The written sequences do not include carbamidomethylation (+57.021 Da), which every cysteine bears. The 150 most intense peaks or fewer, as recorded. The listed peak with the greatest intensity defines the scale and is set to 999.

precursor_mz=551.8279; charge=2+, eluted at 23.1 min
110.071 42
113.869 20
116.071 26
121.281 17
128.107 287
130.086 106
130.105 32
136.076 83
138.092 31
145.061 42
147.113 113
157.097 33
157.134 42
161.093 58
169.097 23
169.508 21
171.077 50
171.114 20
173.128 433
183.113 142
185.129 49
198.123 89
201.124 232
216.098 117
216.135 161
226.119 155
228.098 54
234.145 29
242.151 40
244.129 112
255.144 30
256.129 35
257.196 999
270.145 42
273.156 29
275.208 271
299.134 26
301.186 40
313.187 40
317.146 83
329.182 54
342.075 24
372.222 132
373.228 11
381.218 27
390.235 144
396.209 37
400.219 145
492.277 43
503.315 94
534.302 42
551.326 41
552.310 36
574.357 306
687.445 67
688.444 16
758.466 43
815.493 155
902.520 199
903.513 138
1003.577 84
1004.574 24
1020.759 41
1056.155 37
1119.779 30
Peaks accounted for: {"147.113": "y1", "275.208": "y2", "390.235": "y3", "503.315": "y4", "574.357": "y5", "687.445": "y6", "758.466": "y7", "815.493": "y8", "902.520": "y9", "1003.577": "y10", "201.124": "b2", "130.086": "y1-NH3", "257.196": "y2-H2O", "372.222": "y3-H2O", "183.113": "b2-H2O", "270.145": "b3-H2O", "173.128": "a2", "145.061": "int(SG)", "157.134": "int(AI-CO)", "185.129": "int(AI)", "216.098": "int(SGA)", "216.135": "int(DK-CO)", "242.151": "int(GAI)", "244.129": "int(DK)", "313.187": "int(GAIA)", "317.146": "int(TSGA)", "329.182": "int(SGAI)", "373.228": "y3-H2O isotope", "688.444": "y6 isotope", "1004.574": "y10 isotope"}
Assignment: VTSGAIAIDKK, high, 99%
Monoisotopic mass: 1101.6394 Da | Precursor mass error: +1.7 ppm | Intensity explained: 70% | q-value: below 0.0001 | Protein: D-aminoacyl-tRNA deacylase (dtd, A0A0B7GTI7) | Neutral mass: 1101.641 Da | Order not fixed by the main ion series: none

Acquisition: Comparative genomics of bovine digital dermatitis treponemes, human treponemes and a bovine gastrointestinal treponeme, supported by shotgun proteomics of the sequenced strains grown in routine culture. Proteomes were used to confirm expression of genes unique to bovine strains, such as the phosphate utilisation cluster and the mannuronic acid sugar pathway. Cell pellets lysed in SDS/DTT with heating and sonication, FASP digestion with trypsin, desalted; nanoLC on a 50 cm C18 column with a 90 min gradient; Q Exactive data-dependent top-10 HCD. Conditions of this sample: material: cell pellet. Digestion enzyme: trypsin. Run on Q Exactive.